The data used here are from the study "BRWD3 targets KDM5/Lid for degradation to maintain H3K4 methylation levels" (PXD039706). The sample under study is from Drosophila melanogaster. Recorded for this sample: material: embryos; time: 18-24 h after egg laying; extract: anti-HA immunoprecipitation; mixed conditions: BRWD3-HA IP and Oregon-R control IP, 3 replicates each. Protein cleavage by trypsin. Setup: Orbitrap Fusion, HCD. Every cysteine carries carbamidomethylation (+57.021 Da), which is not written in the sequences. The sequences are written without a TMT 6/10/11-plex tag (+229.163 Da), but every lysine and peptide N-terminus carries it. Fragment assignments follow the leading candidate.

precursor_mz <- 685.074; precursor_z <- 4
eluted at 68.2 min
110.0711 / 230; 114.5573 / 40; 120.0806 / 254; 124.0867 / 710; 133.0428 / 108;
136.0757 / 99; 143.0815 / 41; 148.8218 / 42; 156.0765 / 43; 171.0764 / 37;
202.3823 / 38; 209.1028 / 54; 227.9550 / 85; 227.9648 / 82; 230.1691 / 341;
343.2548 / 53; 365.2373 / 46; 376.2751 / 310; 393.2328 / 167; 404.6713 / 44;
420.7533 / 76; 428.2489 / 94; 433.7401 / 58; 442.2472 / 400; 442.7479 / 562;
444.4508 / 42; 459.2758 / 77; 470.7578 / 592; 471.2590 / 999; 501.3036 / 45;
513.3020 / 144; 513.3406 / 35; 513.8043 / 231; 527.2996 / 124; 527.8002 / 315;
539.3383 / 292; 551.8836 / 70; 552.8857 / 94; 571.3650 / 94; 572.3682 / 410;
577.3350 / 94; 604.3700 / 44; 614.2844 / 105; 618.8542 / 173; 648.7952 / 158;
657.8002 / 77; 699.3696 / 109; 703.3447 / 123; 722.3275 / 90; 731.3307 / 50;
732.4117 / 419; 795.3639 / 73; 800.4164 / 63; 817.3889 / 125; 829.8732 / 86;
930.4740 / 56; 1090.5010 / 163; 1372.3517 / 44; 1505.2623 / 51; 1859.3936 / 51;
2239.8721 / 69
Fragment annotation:
110.0711 imm H
120.0806 imm F
133.0428 imm C(cam)
136.0757 imm Y
230.1691 tag ion
376.2751 y1
459.2758 b3
539.3383 y2
614.2844 b9^2+
648.7952 b10-H2O^2+
657.8002 b10^2+
699.3696 y3
703.3447 b5
722.3275 b11-H2O^2+
731.3307 b11^2+
795.3639 b12^2+
800.4164 y4
817.3889 b6
829.8732 b13-H2O^2+
930.4740 b7
1090.5010 b8
Hits:
* ASAEDNLCHSFQSFNTCYK 0.99
PTMs: only the fixed ones
Elemental formula: C112[13C]8H179N29[15N]2O38S2
Calculated monoisotopic mass: 2736.2678 Da
Intensity explained: 30%
Bond coverage: 13 of 18
Source protein: Mitochondrial-processing peptidase subunit beta (UQCR-C1, Q9VFF0)
Species: Drosophila melanogaster
Observed mass: 2736.267 Da
Stretches of unproven order: A1-A3, E4-D5, S13-N15